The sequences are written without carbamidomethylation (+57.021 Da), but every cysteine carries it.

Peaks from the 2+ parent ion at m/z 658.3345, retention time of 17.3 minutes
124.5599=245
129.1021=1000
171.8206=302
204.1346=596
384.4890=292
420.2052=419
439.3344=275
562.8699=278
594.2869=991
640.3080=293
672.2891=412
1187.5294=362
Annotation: 204.1346: y2 +GK | 420.2052: y4 +SE | 672.2891: y6 +HD | 594.2869: y12²⁺ | 129.1021: y1-H2O
Candidates:
* KGASATKHDSEGK | good, 90%
PTMs: none
Chemical formula: C53H90N18O21
Error: +1.3 ppm
Intensity explained: 63%
Backbone bonds with an ion: 4 of 12
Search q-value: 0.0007
Taxon: Homo sapiens

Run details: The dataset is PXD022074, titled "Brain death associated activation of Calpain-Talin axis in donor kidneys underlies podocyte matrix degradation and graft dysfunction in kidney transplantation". Derived from Homo sapiens. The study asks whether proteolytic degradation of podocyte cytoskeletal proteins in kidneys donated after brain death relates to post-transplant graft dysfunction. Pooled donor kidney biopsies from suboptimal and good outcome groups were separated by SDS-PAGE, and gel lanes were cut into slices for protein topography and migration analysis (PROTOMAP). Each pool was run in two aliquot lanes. Sample details: run type: fraction series; material: kidney cortex biopsy, pooled; fraction: gel slice 07. Proteins were digested with trypsin. Which instrument? Q Exactive HF.